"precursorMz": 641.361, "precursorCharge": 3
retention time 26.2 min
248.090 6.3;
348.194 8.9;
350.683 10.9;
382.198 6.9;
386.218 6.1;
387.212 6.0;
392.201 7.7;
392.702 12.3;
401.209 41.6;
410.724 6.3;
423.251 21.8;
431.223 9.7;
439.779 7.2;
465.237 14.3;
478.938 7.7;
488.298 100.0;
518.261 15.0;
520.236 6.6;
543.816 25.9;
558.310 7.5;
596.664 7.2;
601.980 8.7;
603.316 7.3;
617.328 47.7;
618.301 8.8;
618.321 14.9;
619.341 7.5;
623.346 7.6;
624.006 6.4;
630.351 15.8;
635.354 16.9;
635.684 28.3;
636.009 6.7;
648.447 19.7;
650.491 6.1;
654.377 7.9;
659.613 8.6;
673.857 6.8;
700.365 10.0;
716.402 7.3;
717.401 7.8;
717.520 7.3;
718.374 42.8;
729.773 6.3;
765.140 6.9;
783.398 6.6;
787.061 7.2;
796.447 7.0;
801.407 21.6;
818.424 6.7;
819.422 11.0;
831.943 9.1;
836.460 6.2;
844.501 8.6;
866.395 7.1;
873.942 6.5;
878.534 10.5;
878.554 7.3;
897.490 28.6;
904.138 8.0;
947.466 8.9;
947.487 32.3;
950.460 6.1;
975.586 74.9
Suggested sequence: KSSGASVTTQPTEFKIKL
How sure: high, 99%
Modifications: none
Formula: C85H144N22O28
Calculated monoisotopic mass: 1921.0520 Da
Share of listed intensity explained: 64%
Cleavages seen: 10 of 17
Taxon: Mus musculus
Marked peaks: {"648.447": "y5", "878.534": "y7", "439.779": "y7++", "975.586": "y8", "488.298": "y8++", "897.490": "y17++", "431.223": "b5", "518.261": "b6", "617.328": "b7", "718.374": "b8", "819.422": "b9", "947.487": "b10", "831.943": "b16++", "543.816": "y9-NH3++", "700.365": "b8-H2O", "350.683": "b8-H2O++", "801.407": "b9-H2O", "401.209": "b9-H2O++", "465.237": "b10-H2O++", "635.354": "precursor-H2O+++", "635.684": "precursor-NH3+++", "603.316": "int. PTEFK", "716.402": "int. PTEFKI"}

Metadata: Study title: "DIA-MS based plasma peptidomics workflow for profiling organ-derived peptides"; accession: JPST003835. The origin of the sample is Mus musculus. Sample conditions: material: cerebellum; extract: endogenous peptide extract. Measurement was carried out with no protease digestion. Measurements were performed with timsTOF HT as the instrument.